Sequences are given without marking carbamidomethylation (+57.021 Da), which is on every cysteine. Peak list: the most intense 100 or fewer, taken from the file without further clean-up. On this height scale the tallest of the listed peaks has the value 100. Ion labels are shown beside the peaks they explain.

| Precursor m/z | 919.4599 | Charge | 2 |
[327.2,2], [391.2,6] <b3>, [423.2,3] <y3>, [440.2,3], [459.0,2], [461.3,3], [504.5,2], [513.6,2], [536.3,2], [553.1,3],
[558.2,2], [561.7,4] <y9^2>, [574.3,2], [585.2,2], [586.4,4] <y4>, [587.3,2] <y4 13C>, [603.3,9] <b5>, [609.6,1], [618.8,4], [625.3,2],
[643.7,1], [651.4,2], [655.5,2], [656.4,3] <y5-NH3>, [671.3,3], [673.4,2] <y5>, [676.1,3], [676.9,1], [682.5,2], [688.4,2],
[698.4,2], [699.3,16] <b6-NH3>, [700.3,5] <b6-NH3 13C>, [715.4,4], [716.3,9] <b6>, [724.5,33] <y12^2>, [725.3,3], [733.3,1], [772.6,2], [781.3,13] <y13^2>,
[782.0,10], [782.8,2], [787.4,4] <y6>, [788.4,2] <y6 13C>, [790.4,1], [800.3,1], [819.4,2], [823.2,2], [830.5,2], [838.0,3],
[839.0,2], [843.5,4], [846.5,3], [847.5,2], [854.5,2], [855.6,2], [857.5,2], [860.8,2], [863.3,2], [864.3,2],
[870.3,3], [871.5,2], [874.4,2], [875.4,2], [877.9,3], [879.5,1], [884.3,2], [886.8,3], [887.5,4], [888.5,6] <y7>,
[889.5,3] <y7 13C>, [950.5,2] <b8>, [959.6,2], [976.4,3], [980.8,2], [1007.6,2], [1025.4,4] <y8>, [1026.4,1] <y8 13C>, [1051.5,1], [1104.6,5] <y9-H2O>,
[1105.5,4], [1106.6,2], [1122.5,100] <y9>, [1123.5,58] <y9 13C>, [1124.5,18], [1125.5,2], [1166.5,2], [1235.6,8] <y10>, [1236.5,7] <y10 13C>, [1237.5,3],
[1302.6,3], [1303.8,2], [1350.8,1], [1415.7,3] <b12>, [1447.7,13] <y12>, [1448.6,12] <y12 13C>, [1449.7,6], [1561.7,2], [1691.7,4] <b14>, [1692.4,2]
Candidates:
- YLNPDIPHTNSYYLK - near certain
Mods: none
Molecular formula: C86H124N20O25
Monoisotopic mass: 1836.9046 Da
Precursor mass error: +0.3 ppm
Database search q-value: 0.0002
Protein: Mitochondrial carrier protein (TCDM_00031, V5BT68)
Position in protein: 11-25

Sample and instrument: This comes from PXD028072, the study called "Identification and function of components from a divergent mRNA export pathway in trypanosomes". Source species: Trypanosoma cruzi Dm28c. Affinity-purified proteins were run into 4–12% NuPAGE gel, silver-stained, excised and digested in-gel with trypsin; peptides were analysed by nano LC-MS/MS on C18 with an Orbitrap (data-dependent CID). Sample conditions: strain: Dm28c; genotype: wild type. The digest was prepared with trypsin. The instrument was LTQ Orbitrap XL ETD. Low-resolution MS/MS; allow 0.5 m/z on fragment masses.